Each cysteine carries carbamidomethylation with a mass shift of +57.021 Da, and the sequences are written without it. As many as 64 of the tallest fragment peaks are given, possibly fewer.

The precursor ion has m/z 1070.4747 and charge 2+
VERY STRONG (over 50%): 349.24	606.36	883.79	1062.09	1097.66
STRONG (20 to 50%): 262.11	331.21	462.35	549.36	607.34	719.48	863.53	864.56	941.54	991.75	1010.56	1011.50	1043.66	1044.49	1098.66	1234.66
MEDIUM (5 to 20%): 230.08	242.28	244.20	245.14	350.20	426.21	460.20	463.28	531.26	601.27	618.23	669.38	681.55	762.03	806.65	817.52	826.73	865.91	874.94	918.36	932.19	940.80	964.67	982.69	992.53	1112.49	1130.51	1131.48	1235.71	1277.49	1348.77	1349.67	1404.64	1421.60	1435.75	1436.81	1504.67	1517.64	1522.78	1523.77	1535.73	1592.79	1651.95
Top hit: ASTN[+0.9840]NESSNHSFGSLGSLSDK (about even); or ASTNN[+0.9840]ESSNHSFGSLGSLSDK (less likely)
Source protein: Serine/threonine-protein kinase tousled-like 1 (TLK1, Q9UKI8)
Position in protein: 87-107
Organism: Homo sapiens
Marked peaks for the leading candidate:
  242.28 b3-H2O
  244.20 y2-H2O
  262.11 y2
  331.21 y3-H2O
  349.24 y3
  350.20 y3 M+1
  462.35 y4
  463.28 y4 M+1
  531.26 y5-H2O
  549.36 y5
  601.27 b6-NH3
  606.36 y6
  607.34 y6 M+1
  618.23 b6
  719.48 y7
  762.03 y15++
  826.73 y16++
  863.53 y9
  864.56 y9 M+1
  883.79 y17++
  982.69 y19-H2O++
  991.75 y19++
  1010.56 y10
  1011.50 y10 M+1
  1097.66 y11
  1098.66 y11 M+1
  1112.49 b11-H2O
  1130.51 b11
  1234.66 y12
  1235.71 y12 M+1
  1277.49 b12
  1348.77 y13
  1349.67 y13 M+1
  1404.64 b14-NH3
  1421.60 b14
  1435.75 y14
  1436.81 y14 M+1
  1517.64 b15-NH3
  1522.78 y15
  1523.77 y15 M+1
  1651.95 y16

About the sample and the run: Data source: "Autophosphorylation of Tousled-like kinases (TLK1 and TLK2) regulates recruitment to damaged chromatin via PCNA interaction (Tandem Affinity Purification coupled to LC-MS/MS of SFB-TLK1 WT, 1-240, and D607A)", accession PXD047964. The sample originates from Homo sapiens. Sample conditions: strain: HEK293T; material: cells; treatment: tandem affinity purification with SFB-TLK1 bait; extract: streptavidin and S-protein affinity purified complexes. Digest: trypsin. These spectra were measured on Orbitrap Fusion Lumos. Expect fragment mass errors of up to 0.5 m/z.